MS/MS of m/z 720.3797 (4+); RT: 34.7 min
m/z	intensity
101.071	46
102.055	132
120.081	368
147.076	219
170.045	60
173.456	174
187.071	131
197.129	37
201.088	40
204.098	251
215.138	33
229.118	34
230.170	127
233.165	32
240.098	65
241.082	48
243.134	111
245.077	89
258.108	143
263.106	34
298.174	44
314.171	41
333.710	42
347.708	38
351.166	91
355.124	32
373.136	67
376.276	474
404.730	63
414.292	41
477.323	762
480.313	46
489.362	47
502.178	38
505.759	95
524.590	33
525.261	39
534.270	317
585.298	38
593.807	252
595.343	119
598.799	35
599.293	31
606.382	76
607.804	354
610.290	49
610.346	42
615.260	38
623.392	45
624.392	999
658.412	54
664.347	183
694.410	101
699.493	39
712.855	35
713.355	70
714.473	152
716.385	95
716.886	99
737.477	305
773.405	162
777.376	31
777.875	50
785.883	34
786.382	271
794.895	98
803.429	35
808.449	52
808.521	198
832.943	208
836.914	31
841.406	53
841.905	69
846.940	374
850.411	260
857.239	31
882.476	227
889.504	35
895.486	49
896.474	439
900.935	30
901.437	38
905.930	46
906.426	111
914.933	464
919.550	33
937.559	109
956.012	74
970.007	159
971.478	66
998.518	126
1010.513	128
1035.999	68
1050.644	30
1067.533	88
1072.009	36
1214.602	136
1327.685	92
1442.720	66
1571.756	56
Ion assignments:
- y_1 +K(+229.16), 376.276
- y_2 +T, 477.323
- y_3 +F, 624.392
- y_4 +L, 737.477
- y_5 +A, 808.521
- y_6 +E, 937.559
- y_7 +L, 1050.644
- b_2 +(+229.16)-LH, 480.313
- b_3 +D, 595.343
- b_3++, 298.174
- b_4 +V, 694.410
- b_4++, 347.708
- b_5 +N, 808.449
- b_5++, 404.730
- b_6 +S, 895.486
- b_7 +D, 1010.513
- b_7++, 505.759
- b_8 +G, 1067.533
- b_8++, 534.270
- b_9 +F, 1214.602
- b_9++, 607.804
- b_10 +L, 1327.685
- b_10++, 664.347
- b_11 +D, 1442.720
- b_12 +E, 1571.756
- b_12++, 786.382
- b_13++ +Q, 850.411
- b_14++ +E, 914.933
- b_15++ +L, 971.478
- b_16++ +E, 1035.999
- y_3-H2O, 606.382
- y_6-H2O, 919.550
- b_8-H2O++, 525.261
- b_9-H2O++, 598.799
- b_9-NH3++, 599.293
- b_11-H2O++, 712.855
- b_12-H2O++, 777.376
- b_12-NH3++, 777.875
- b_13-H2O++, 841.406
- b_13-NH3++, 841.905
- b_14-H2O++, 905.930
- b_14-NH3++, 906.426
- EA internal, 201.088
- EL-CO internal, 215.138
- LD internal, 229.118
- EQ-H2O internal, 240.098
- EL internal, 243.134
- DE internal, 245.077
- EQ internal, 258.108
- LEA internal, 314.171
- DEQ-H2O internal, 355.124
- DEQ internal, 373.136
- DEQE internal, 502.178
- imm Q, 101.071
- imm E, 102.055
- imm F, 120.081
- cleaved tag, 230.170
Leading candidate: (+229.16)-LHDVNSDGFLDEQELEALFTK(+229.16)
Assignment confidence: 0.99
Not ruled out: none found
Modifications: a TMT 6/10/11-plex tag on the N-terminus and a TMT 6/10/11-plex tag on K21; Error: +3.3 ppm; Share of listed intensity explained: 65%; Bond coverage: 19 of 20; Source protein: Nucleobindin-2 (NUCB2, P80303); Observed mass: 2877.490 Da; Order taken from the database: L1-H2

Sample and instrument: organism=Homo sapiens. Sample conditions: material: sperm from semen; clinical group: normal. Digested with trypsin. Instrument = Orbitrap Fusion; fragmentation = HCD.